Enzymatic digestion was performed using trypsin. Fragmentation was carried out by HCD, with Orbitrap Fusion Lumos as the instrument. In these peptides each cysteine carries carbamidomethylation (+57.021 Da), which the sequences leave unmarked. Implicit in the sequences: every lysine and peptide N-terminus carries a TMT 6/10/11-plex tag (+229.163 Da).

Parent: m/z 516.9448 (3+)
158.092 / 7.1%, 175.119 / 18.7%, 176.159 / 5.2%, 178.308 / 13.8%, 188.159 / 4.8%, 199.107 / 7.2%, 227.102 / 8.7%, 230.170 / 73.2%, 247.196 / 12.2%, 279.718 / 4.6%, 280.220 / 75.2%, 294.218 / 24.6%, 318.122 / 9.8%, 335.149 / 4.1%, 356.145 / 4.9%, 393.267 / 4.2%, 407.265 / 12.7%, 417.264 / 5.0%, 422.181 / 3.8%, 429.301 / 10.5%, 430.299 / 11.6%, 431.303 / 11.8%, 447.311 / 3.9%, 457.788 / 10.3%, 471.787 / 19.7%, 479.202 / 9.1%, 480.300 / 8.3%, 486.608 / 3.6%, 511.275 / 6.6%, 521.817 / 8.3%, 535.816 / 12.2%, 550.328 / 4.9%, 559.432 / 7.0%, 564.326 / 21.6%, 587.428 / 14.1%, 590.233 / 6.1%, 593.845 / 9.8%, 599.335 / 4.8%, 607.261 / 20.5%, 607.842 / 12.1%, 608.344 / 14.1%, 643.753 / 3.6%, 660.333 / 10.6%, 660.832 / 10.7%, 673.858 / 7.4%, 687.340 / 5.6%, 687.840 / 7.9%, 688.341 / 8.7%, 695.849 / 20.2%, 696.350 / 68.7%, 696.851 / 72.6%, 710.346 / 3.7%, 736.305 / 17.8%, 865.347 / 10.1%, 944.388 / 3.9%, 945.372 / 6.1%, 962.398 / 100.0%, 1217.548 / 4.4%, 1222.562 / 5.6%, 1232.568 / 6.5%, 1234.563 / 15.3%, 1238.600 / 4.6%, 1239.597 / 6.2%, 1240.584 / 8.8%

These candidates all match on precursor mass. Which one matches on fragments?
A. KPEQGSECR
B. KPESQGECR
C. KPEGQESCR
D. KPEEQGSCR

KPEEQGSCR, choice D. Ion types: b and y; matched: 9 for A, 9 for B, 11 for C and 15 for D.

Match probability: 0.99
Peak identities: 158.09 y1-NH3, 175.12 y1, 230.17 cleaved tag, 294.22 b1++, 318.12 y2-NH3, 335.15 y2, 356.15 PEE internal, 407.27 b3++, 422.18 y3, 471.79 b4++, 479.20 y4, 511.28 prec-NH3+++, 535.82 b5++, 559.43 a1, 564.33 b6++, 587.43 b1, 590.23 y5-NH3, 599.34 b7-NH3++, 607.26 y5, 607.84 b7++, 608.34 b7++ 13C, 736.31 y6, 865.35 y7, 944.39 y8-H2O, 945.37 y8-NH3, 962.40 y8